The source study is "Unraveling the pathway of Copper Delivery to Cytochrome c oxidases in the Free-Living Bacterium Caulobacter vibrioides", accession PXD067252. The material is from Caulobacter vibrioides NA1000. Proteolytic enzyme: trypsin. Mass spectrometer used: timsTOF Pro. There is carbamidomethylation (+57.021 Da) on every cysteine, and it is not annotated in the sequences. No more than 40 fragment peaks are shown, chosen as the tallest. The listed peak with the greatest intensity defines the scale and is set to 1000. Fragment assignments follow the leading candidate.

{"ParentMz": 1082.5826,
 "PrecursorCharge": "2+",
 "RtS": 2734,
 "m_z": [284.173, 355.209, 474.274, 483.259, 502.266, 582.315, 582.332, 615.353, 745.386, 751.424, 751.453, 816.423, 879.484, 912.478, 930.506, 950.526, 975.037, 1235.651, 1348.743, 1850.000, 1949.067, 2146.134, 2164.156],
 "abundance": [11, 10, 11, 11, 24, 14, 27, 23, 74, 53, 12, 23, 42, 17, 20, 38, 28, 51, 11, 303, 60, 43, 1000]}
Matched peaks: {"parent": 2164.16, "y18": 1850.00, "b7": 745.39, "y19": 1949.07, "y6": 751.42, "y12": 1235.65, "y8": 879.48, "y9": 950.53, "y19^2": 975.04, "b6": 582.33, "internal PGLYA": 502.27, "internal PGLYAI": 615.35, "b8": 816.42, "b9-17": 912.48, "y13": 1348.74, "y2": 284.17, "y3": 355.21}
Possible sequences:
- TNVPGLYAIGDIAGAPWLAHK [0.99]
Chemical formula: C101H154N26O27 | Calculated mass: 2163.1477 Da | Precursor error: +1.4 ppm | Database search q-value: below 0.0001 | Measured neutral mass: 2163.151 Da | Order not fixed by the main ion series: T1-N2, P4-L6, G10-I12, G14-A15, P16-L18, H20-K21